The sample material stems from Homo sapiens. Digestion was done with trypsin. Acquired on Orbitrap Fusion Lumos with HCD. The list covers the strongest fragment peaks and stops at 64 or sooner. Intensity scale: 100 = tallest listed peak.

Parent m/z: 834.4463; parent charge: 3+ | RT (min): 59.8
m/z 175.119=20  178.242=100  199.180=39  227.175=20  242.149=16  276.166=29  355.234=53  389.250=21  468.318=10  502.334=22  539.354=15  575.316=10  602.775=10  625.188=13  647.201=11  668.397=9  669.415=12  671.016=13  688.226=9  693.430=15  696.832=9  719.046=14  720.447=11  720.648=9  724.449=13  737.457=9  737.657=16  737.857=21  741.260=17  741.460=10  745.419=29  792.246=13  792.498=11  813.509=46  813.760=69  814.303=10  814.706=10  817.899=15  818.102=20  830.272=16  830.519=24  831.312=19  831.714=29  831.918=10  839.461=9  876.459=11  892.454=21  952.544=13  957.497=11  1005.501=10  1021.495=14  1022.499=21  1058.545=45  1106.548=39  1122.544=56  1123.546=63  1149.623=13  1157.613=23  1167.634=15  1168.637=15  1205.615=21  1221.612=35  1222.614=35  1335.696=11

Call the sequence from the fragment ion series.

The precursor appears at m/z 834.4463 with charge 3+; its neutral mass is 2500.317 Da.

The y ions, taken from the C-terminus, build up from water plus a proton (19.018):
y1 175.119: +156.101 = R
y2 276.166: +101.047 = T
y3 389.250: +113.084 = L/I
y4 502.334: +113.084 = L/I
y6 745.419: +243.085 = a mass that would fit D + Q, or E + N, or G + W
y7 892.454: +147.035 = M(+15.99)
y8 1021.495: +129.041 = E
y9 1122.544: +101.049 = T
y10 1221.612: +99.068 = V
Step from the last y ion to MH+: 1279.71 = an unassigned stretch

b series (read from the N-terminus; start 1.007, a proton):
b2 227.175: +226.168 = a mass that would fit L/I + L/I
b3 355.234: +128.059 = Q
b4 468.318: +113.084 = L/I
b5 539.354: +71.036 = A
b6 668.397: +129.043 = E
b8 839.461: +171.064 = a mass that would fit G + N
b9 952.544: +113.083 = L/I
b11 1167.634: +215.090 = a mass that would fit N + T, or Q + S

Between the cleavages of b 1167.634 and y 1221.612, by the precursor mass: 113.09 = L/I

These steps get as far as <gap 226.168>QLAE<gap 171.064>L<gap 215.090>LVTEM(ox)<gap 243.085>LLTR, leaving the gaps open. Each L may be isoleucine.

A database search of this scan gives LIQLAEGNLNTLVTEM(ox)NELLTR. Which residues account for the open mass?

LI weighs 226.168, for the gap of 226.168.
GN weighs 171.064, for the gap of 171.064.
NT weighs 215.091, for the gap of 215.090.
NE weighs 243.086, for the gap of 243.085.
The whole peptide comes to 2500.321 Da, against 2500.317 measured.

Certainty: 99%
Explained peaks:
175.119 y1
199.180 a2
227.175 b2
276.166 y2
355.234 b3
389.250 y3
468.318 b4
502.334 y4
539.354 b5
668.397 b6
745.419 y6
839.461 b8
892.454 y7
952.544 b9
957.497 y8-64
1021.495 y8
1058.545 y9-64
1122.544 y9
1123.546 y9+i
1149.623 b11-18
1157.613 y10-64
1167.634 b11
1168.637 b11+i
1221.612 y10
1222.614 y10+i